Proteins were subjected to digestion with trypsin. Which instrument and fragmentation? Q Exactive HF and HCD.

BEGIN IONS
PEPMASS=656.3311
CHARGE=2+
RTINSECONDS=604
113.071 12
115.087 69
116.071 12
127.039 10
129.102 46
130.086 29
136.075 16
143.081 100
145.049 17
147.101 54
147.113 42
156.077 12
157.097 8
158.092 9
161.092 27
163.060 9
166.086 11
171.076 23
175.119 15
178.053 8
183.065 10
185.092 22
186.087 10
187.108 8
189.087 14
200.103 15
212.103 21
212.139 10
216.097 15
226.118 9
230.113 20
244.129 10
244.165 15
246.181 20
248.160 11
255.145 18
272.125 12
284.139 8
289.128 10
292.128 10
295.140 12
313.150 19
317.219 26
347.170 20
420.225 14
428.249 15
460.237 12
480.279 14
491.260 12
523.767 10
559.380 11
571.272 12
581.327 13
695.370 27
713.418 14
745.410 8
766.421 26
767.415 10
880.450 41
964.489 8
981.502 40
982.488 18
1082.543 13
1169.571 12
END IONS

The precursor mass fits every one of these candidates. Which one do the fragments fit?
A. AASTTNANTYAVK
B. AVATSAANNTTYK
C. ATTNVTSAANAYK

Answer A: AASTTNANTYAVK.

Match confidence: 0.99
Assigned peaks:
m/z 115.09: a2
m/z 129.10: y1-H2O
m/z 130.09: y1-NH3
m/z 136.08: immonium Y
m/z 143.08: b2
m/z 147.11: y1
m/z 158.09: int NA-CO
m/z 161.09: int ST-CO
m/z 171.08: int ST-H2O
m/z 186.09: int NA
m/z 189.09: int ST
m/z 212.10: b3-H2O
m/z 216.10: int TN
m/z 230.11: b3
m/z 246.18: y2
m/z 313.15: b4-H2O
m/z 317.22: y3
m/z 480.28: y4
m/z 581.33: y5
m/z 695.37: y6
m/z 880.45: y8
m/z 981.50: y9
m/z 1082.54: y10
m/z 1169.57: y11